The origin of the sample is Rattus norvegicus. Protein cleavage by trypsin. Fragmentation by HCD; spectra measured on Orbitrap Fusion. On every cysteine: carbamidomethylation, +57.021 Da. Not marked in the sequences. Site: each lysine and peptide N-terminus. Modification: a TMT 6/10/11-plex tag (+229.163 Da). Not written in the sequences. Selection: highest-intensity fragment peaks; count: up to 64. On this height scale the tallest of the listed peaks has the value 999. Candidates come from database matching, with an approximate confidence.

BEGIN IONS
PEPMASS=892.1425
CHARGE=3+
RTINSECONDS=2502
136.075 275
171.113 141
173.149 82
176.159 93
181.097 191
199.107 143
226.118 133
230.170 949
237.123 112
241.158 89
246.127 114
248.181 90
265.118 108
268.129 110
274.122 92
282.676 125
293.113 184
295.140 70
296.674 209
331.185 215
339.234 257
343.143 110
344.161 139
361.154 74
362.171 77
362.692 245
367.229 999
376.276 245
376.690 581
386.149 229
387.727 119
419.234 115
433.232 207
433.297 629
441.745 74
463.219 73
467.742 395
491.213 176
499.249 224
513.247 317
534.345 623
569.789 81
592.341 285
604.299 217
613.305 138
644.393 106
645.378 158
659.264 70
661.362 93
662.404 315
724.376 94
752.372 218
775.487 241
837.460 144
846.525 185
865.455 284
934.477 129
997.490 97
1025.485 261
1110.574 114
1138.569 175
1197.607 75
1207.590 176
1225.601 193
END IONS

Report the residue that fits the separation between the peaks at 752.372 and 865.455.
Gap of 113.083 observed, consistent with residue mass 113.084 for leucine or isoleucine (L/I).

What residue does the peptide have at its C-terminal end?
That is lysine (K).

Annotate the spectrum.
{"imm Y": 136.075, "internal PT-28": 171.113, "internal PT-18": 181.097, "internal PT": 199.107, "internal PQ": 226.118, "tag ion": 230.170, "internal TY-28": 237.123, "internal CL-28": 246.127, "internal TY": 265.118, "internal CL": 274.122, "internal YE": 293.113, "b3(2+)": 296.674, "a1": 339.234, "internal CLS-18": 343.143, "internal PTY-18": 344.161, "internal CLS": 361.154, "internal PTY": 362.171, "b1": 367.229, "y1": 376.276, "b4(2+)": 376.690, "internal PQC": 386.149, "b5(2+)": 433.232, "y2": 433.297, "internal PTYE": 491.213, "b6(2+)": 513.247, "y3": 534.345, "b7(2+)": 569.789, "b3": 592.341, "b8-18(2+)": 604.299, "b8(2+)": 613.305, "y4-18": 644.393, "y4-17": 645.378, "internal PQCLC": 659.264, "y4": 662.404, "a4": 724.376, "b4": 752.372, "y5": 775.487, "a5": 837.460, "y6": 846.525, "b5": 865.455, "a6": 997.490, "b6": 1025.485, "a7": 1110.574, "b7": 1138.569, "a8": 1197.607, "b8-18": 1207.590, "b8": 1225.601}

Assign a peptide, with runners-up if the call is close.
HPQCLCLSPTYELALQTGK (prob. 99%)